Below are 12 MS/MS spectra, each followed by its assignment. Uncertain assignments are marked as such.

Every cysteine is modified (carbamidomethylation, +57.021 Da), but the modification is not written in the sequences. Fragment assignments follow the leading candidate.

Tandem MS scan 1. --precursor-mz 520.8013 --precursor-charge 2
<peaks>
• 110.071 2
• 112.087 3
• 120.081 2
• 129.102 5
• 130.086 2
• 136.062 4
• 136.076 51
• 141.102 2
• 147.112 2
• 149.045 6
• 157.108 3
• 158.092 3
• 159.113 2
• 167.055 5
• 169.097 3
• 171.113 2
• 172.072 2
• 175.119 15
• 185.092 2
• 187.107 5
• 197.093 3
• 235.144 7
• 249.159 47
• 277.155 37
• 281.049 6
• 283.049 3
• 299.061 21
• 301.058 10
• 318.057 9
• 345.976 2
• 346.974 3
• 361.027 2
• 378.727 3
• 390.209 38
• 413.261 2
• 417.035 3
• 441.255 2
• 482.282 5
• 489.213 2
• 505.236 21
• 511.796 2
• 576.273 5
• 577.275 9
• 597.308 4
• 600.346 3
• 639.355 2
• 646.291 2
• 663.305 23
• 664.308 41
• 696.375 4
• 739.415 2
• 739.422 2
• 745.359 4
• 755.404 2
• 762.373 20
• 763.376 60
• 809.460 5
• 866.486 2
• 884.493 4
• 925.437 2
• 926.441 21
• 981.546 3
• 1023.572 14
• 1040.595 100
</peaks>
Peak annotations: 175.119 [y1]; 600.346 [y5]; 884.493 [y8]; 441.255 [b4]; 639.355 [b6]; 866.486 [b8]; 157.108 [y1-H2O]; 158.092 [y1-NH3]; 809.460 [y7-H2O]; 413.261 [a4]; 511.796 [p-H2O++]; 1040.595 [p]; 112.087 [R-NH3 immonium]
Proposed peptides:
1. RGNIPTLNR, probability 0.50

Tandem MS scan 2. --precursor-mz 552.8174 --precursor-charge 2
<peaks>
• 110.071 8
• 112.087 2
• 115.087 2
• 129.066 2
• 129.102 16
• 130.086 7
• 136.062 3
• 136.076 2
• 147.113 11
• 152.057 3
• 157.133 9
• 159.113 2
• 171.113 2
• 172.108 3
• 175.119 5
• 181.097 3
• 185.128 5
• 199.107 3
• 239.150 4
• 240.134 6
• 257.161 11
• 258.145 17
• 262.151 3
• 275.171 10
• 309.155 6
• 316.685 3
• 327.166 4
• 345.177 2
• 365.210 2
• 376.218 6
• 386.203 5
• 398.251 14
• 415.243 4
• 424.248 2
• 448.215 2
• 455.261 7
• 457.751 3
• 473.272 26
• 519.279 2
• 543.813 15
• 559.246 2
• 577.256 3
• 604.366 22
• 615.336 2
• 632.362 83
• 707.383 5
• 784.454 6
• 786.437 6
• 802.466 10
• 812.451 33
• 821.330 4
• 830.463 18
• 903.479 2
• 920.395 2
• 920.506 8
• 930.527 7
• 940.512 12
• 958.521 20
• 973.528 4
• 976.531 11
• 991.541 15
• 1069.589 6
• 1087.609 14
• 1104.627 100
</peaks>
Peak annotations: 147.113 [y1]; 275.171 [y2]; 376.218 [y3]; 473.272 [y4]; 707.383 [y6]; 920.506 [y8]; 991.541 [y9]; 185.128 [b2]; 398.251 [b4]; 632.362 [b6]; 316.685 [b6++]; 365.210 [b7++]; 830.463 [b8]; 958.521 [b9]; 129.102 [y1-H2O]; 130.086 [y1-NH3]; 257.161 [y2-H2O]; 258.145 [y2-NH3]; 455.261 [y4-H2O]; 903.479 [y8-NH3]; 973.528 [y9-H2O]; 239.150 [b5-H2O++]; 615.336 [b6-NH3]; 812.451 [b8-H2O]; 940.512 [b9-H2O]; 157.133 [a2]; 604.366 [a6]; 802.466 [a8]; 930.527 [a9]; 543.813 [p-H2O++]; 1104.627 [p]; 129.066 [internal AG]; 171.113 [internal PT-CO]; 181.097 [internal PT-H2O]; 199.107 [internal PT]; 309.155 [internal PTQ-H2O]; 327.166 [internal PTQ]; 110.071 [H immonium]; 112.087 [R-NH3 immonium]
Proposed peptides:
1. LAGRPHPTQK, probability 0.99

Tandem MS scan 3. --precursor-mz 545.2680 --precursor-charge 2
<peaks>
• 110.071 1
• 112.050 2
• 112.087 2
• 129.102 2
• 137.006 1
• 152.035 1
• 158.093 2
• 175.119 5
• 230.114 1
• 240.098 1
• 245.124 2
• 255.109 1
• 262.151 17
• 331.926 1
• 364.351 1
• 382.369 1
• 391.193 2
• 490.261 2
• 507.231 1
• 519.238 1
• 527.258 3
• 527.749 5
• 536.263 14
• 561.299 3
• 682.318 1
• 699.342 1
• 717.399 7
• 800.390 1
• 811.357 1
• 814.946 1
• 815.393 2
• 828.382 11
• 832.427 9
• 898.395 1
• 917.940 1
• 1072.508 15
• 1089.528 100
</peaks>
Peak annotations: 175.119 [y1]; 262.151 [y2]; 391.193 [y3]; 490.261 [y4]; 561.299 [y5]; 717.399 [y6]; 832.427 [y7]; 699.342 [b6]; 828.382 [b7]; 158.093 [y1-NH3]; 245.124 [y2-NH3]; 815.393 [y7-NH3]; 240.098 [b2-H2O]; 682.318 [b6-NH3]; 811.357 [b7-NH3]; 898.395 [b8-NH3]; 230.114 [a2]; 800.390 [a7]; 536.263 [p-H2O++]; 1089.528 [p]; 112.087 [R-NH3 immonium]
Proposed peptides:
1. QEDRAVESR, probability 0.99

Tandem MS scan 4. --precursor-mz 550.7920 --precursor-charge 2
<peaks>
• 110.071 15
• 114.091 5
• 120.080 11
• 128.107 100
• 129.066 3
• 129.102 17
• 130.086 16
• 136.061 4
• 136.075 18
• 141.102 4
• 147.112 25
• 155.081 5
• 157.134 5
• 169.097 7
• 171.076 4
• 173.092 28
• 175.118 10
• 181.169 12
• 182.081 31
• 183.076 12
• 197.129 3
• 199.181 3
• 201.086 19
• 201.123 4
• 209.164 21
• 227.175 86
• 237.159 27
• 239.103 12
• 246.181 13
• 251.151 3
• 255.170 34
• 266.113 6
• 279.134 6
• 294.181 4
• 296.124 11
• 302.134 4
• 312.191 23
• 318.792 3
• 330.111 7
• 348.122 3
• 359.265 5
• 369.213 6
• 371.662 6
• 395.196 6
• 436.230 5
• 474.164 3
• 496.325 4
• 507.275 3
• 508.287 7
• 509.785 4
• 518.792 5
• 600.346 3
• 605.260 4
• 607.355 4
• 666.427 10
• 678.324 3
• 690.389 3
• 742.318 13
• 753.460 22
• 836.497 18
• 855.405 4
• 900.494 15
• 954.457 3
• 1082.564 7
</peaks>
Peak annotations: 147.112 [y1]; 246.181 [y2]; 359.265 [y3]; 496.325 [y4]; 666.427 [y6]; 753.460 [y7]; 900.494 [y8]; 201.086 [b2]; 348.122 [b3]; 605.260 [b6]; 742.318 [b7]; 371.662 [b7++]; 855.405 [b8]; 129.102 [y1-H2O]; 130.086 [y1-NH3]; 836.497 [y8-CH4SO]; 183.076 [b2-H2O]; 330.111 [b3-H2O]; 474.164 [b5-H2O]; 173.092 [a2]; 518.792 [p-CH4SO++]; 110.071 [H immonium]
Proposed peptides:
1. [+26.0157]-SSM[+15.9949]SGLHLVK, probability 0.60

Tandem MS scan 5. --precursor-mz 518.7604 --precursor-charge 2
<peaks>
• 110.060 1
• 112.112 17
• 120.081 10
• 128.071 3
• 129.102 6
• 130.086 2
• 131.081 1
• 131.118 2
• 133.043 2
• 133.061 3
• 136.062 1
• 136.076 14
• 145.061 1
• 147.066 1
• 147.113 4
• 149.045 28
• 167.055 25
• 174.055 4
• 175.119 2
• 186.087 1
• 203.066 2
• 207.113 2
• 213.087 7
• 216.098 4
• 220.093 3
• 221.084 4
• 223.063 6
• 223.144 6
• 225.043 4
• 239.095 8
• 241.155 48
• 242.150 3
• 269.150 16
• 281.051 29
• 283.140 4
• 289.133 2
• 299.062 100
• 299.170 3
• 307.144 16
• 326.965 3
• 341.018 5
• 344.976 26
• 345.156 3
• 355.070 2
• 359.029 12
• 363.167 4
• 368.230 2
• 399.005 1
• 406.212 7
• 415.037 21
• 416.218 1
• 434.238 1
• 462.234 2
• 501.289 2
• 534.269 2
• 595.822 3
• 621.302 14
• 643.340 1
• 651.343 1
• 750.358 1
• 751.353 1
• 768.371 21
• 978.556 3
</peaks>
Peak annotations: 147.113 [y1]; 307.144 [y2]; 406.212 [y3]; 534.269 [y4]; 621.302 [y5]; 768.371 [y6]; 269.150 [b2]; 416.218 [b3]; 129.102 [y1-H2O]; 130.086 [y1-NH3]; 289.133 [y2-H2O]; 750.358 [y6-H2O]; 128.071 [a1]; 241.155 [a2]; 345.156 [internal FSQ-H2O]; 363.167 [internal FSQ]; 462.234 [internal FSQV]; 120.081 [F immonium]; 133.043 [C(cam) immonium]
Proposed peptides:
1. [+26.0157]-ELFSQVCK, probability 0.85

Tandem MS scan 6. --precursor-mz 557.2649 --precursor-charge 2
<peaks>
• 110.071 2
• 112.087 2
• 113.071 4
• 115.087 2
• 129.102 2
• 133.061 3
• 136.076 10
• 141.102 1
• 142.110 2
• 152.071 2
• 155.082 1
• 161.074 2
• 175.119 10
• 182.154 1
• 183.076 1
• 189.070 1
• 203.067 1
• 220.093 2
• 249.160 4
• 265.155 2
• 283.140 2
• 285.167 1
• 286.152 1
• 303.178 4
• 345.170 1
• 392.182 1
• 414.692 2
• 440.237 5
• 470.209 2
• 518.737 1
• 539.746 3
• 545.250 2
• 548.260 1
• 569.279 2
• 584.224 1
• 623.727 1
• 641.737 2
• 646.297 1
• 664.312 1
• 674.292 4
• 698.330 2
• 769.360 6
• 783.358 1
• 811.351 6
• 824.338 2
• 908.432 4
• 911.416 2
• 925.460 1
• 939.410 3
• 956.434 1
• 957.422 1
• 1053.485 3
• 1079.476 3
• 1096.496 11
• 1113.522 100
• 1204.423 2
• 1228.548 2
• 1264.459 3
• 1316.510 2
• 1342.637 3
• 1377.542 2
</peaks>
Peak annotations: 175.119 [y1]; 303.178 [y2]; 440.237 [y3]; 569.279 [y4]; 769.360 [y6]; 925.460 [y7]; 189.070 [b2]; 345.170 [b3]; 545.250 [b5]; 674.292 [b6]; 811.351 [b7]; 939.410 [b8]; 470.209 [b8++]; 285.167 [y2-H2O]; 286.152 [y2-NH3]; 908.432 [y7-NH3]; 161.074 [a2]; 646.297 [a6]; 783.358 [a7]; 911.416 [a8]; 548.260 [p-H2O++]; 1113.522 [p]; 110.071 [H immonium]; 112.087 [R-NH3 immonium]
Proposed peptides:
1. GMRAEEHQR, probability 0.99

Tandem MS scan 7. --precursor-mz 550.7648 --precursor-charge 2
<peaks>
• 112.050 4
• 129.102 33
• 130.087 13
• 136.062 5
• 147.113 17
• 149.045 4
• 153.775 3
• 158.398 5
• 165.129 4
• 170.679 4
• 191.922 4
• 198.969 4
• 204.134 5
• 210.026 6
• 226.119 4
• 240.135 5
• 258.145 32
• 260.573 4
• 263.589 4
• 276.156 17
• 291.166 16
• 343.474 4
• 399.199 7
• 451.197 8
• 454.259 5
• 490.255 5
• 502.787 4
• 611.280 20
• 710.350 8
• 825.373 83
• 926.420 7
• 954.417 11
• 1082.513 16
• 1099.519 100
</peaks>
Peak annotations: 147.113 [y1]; 276.156 [y2]; 490.255 [y4]; 399.199 [b3]; 611.280 [b5]; 710.350 [b6]; 825.373 [b7]; 954.417 [b8]; 129.102 [y1-H2O]; 130.087 [y1-NH3]; 258.145 [y2-H2O]; 926.420 [a8]
Proposed peptides:
1. [+42.0106]-AERPDVDEK, probability 0.80

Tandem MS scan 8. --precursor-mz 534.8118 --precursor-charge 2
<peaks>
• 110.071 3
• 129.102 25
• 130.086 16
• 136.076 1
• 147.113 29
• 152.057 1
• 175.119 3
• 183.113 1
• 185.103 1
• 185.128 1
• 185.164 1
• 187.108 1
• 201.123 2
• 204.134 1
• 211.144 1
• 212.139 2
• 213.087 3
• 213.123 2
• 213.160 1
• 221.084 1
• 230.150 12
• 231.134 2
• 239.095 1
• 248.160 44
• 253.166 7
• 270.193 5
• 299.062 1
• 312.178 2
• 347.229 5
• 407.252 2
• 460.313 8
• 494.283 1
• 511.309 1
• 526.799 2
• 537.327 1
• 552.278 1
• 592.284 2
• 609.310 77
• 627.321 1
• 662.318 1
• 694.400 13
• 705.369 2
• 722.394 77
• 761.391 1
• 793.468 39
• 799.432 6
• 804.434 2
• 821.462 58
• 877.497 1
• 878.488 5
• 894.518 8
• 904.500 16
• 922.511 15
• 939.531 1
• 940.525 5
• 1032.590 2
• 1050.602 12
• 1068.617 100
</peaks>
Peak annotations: 147.113 [y1]; 248.160 [y2]; 347.229 [y3]; 460.313 [y4]; 799.432 [y7]; 270.193 [b2]; 407.252 [b3]; 494.283 [b4]; 609.310 [b5]; 722.394 [b6]; 821.462 [b7]; 922.511 [b8]; 129.102 [y1-H2O]; 130.086 [y1-NH3]; 230.150 [y2-H2O]; 231.134 [y2-NH3]; 253.166 [b2-NH3]; 592.284 [b5-NH3]; 705.369 [b6-NH3]; 804.434 [b7-NH3]; 904.500 [b8-H2O]; 694.400 [a6]; 793.468 [a7]; 894.518 [a8]; 1068.617 [p]; 183.113 [internal VT-H2O]; 185.164 [internal LV-CO]; 201.123 [internal VT]; 213.160 [internal LV]; 110.071 [H immonium]
Proposed peptides:
1. IRHSDLVTK, probability 0.99

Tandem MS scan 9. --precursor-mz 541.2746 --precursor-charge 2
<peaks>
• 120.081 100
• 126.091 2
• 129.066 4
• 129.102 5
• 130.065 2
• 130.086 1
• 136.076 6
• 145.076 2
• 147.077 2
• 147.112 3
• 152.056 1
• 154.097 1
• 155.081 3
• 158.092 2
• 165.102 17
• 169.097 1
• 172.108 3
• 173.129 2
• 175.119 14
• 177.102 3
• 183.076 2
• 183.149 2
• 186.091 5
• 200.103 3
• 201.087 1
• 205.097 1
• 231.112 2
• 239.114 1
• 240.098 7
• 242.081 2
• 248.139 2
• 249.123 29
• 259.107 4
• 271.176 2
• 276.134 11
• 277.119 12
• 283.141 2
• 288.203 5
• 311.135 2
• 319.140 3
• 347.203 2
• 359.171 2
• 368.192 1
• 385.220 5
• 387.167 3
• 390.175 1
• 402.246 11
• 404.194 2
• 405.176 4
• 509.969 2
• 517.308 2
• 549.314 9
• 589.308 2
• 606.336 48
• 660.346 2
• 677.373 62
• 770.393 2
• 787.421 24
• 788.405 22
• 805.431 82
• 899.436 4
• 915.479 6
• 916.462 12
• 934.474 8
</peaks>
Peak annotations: 175.119 [y1]; 288.203 [y2]; 402.246 [y3]; 549.314 [y4]; 606.336 [y5]; 677.373 [y6]; 805.431 [y7]; 934.474 [y8]; 277.119 [b2]; 405.176 [b3]; 158.092 [y1-NH3]; 271.176 [y2-NH3]; 385.220 [y3-NH3]; 589.308 [y5-NH3]; 660.346 [y6-NH3]; 788.405 [y7-NH3]; 259.107 [b2-H2O]; 387.167 [b3-H2O]; 249.123 [a2]; 129.066 [internal AG]; 172.108 [internal QA-CO]; 177.102 [internal GF-CO]; 200.103 [internal QA]; 205.097 [internal GF]; 276.134 [internal AGF]; 319.140 [internal GFN]; 390.175 [internal AGFN]; 404.194 [internal QAGF]; 120.081 [F immonium]
Proposed peptides:
1. FQ[+0.9840]QAGFNLR, probability 0.98

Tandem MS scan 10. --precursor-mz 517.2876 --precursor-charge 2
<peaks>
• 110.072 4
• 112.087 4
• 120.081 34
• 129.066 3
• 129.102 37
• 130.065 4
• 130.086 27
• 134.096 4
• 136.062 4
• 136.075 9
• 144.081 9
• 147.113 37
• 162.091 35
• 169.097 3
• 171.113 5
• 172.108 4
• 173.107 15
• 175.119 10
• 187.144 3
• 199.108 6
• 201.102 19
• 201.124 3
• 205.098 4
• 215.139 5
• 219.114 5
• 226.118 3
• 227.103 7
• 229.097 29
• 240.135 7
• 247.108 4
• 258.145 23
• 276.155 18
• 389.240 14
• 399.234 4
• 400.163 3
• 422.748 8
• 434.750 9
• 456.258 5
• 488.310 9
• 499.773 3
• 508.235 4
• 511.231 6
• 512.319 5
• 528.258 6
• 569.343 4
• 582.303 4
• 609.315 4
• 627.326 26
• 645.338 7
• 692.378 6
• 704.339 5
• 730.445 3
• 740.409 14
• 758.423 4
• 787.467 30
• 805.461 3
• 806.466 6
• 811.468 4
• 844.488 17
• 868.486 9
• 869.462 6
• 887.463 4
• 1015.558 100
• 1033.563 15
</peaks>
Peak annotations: 147.113 [y1]; 276.155 [y2]; 389.240 [y3]; 488.310 [y4]; 730.445 [y6]; 787.467 [y7]; 844.488 [y8]; 422.748 [y8++]; 247.108 [b2]; 645.338 [b6]; 758.423 [b7]; 887.463 [b8]; 129.102 [y1-H2O]; 130.086 [y1-NH3]; 258.145 [y2-H2O]; 229.097 [b2-H2O]; 400.163 [b4-H2O]; 528.258 [b5-H2O]; 627.326 [b6-H2O]; 740.409 [b7-H2O]; 162.091 [a1]; 219.114 [a2]; 1033.563 [p]; 399.234 [internal GNKV]; 120.081 [F immonium]
Proposed peptides:
1. [+42.0106]-FGGNKVIEK, probability 0.85

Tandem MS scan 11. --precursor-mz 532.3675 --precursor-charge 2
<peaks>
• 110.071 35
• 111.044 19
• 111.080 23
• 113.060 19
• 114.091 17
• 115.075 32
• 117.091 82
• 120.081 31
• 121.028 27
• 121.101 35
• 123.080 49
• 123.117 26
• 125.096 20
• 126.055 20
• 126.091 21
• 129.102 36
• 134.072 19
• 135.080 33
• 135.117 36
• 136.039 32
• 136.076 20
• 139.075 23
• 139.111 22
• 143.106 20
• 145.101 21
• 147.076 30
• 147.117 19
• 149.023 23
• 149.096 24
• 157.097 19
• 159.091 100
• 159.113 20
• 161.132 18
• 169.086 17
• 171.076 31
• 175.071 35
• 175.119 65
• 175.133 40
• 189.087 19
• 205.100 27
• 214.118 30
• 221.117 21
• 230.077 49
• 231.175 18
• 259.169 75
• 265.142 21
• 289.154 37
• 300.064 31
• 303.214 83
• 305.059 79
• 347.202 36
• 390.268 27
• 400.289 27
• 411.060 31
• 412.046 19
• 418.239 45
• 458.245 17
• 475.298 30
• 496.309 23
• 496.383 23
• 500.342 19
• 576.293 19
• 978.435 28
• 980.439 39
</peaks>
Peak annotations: nothing assigned
Proposed peptides: unknown

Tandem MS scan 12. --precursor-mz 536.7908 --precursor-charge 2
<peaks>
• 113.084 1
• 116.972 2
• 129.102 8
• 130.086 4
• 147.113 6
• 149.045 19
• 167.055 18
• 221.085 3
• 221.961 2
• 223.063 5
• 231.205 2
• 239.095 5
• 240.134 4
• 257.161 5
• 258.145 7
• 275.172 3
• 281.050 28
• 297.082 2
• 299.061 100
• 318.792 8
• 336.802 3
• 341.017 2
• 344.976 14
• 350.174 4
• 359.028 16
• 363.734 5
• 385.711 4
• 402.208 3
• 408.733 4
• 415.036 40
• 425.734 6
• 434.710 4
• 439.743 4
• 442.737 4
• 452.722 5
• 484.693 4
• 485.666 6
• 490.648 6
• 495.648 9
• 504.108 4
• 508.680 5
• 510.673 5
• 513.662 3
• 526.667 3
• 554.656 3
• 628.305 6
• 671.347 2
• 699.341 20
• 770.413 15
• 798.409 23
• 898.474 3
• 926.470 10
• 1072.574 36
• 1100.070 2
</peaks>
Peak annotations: 147.113 [y1]; 275.172 [y2]; 402.208 [b4]; 628.305 [b6]; 699.341 [b7]; 350.174 [b7++]; 798.409 [b8]; 926.470 [b9]; 129.102 [y1-H2O]; 130.086 [y1-NH3]; 257.161 [y2-H2O]; 258.145 [y2-NH3]; 671.347 [a7]; 770.413 [a8]; 898.474 [a9]; 1072.574 [p]
Proposed peptides:
1. SGRTPEAVQK, probability 0.99

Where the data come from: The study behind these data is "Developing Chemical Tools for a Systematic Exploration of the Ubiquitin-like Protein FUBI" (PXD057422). The sample was sourced from Homo sapiens. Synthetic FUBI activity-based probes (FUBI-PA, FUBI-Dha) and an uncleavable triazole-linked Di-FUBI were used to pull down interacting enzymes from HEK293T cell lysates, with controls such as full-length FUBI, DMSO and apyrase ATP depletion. The proteins were cleaved with trypsin. Instrument of acquisition: Orbitrap Exploris 480. These are deconvoluted peaks, so an ion of higher charge, the precursor included, can appear at its 1+ m/z.